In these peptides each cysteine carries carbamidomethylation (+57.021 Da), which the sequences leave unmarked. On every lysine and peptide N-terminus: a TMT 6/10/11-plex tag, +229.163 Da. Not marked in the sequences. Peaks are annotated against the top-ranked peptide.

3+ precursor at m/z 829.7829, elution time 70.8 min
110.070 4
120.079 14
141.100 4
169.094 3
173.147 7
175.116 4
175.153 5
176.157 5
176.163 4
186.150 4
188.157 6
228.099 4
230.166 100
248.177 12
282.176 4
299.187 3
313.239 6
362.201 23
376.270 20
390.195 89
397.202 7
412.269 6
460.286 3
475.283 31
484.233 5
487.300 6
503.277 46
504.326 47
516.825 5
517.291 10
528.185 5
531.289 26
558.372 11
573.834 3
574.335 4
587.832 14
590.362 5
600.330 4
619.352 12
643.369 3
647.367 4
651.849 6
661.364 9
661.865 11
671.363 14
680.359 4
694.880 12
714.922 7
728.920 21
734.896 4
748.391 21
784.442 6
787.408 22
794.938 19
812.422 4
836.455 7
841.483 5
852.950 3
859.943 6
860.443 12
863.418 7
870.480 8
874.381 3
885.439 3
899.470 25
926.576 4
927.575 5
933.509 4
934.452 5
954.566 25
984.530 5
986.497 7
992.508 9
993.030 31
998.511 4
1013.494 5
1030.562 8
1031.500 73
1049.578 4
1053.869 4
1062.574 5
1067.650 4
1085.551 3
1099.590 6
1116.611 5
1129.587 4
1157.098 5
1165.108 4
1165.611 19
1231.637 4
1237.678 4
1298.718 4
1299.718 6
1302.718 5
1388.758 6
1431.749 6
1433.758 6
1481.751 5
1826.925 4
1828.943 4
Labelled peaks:
141.100  internal PA-CO
169.094  internal PA
230.166  tag ion
282.176  internal IPA
362.201  a1
376.270  y1
390.195  b1
397.202  internal PALD
475.283  a2
484.233  internal PALDS
487.300  y2-NH3
503.277  b2
504.326  y2
528.185  internal PAN(deam)ED
558.372  internal SLK
600.330  b3
619.352  y3
643.369  a4
671.363  b4
694.880  y8^2+
728.920  b9^2+
748.391  y4
784.442  b5
794.938  y10^2+
863.418  y5
870.480  b12^2+
899.470  b6
934.452  y6
984.530  y14-NH3^2+
986.497  b7
992.508  b14^2+
993.030  y14^2+
1013.494  y7-H2O
1031.500  y7
1049.578  y15^2+
1099.590  b8
1388.758  y8
Candidates, best first:
1. CIPALDSLKPAN(deam)EDQK (confidence 99%)
Modified residues: deamidation on N12; Formula: C100[13C]12H186N23[15N]3O34S; Monoisotopic mass: 2486.3659 Da; Error: -15.7 ppm; Bond coverage: 15 of 15; Protein: 60 kDa heat shock protein, mitochondrial (Hspd1, P63038); Species: Mus musculus; Neutral mass: 2486.327 Da

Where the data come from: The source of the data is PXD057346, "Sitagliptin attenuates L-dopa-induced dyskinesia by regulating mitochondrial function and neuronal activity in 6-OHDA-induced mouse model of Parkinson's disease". The sample was prepared from Mus musculus. The study tests whether sitagliptin, an antidiabetic drug, reduces L-dopa-induced dyskinesia in a mouse model of Parkinson's disease made by unilateral 6-OHDA lesion. Lesioned mice received L-dopa with vehicle or with sitagliptin for 11 days, and striatal proteomes were compared by TMT 11-plex labelling with high-pH fractionation. Proteolysis was carried out with trypsin. Data were collected with HCD fragmentation on Orbitrap Exploris 240.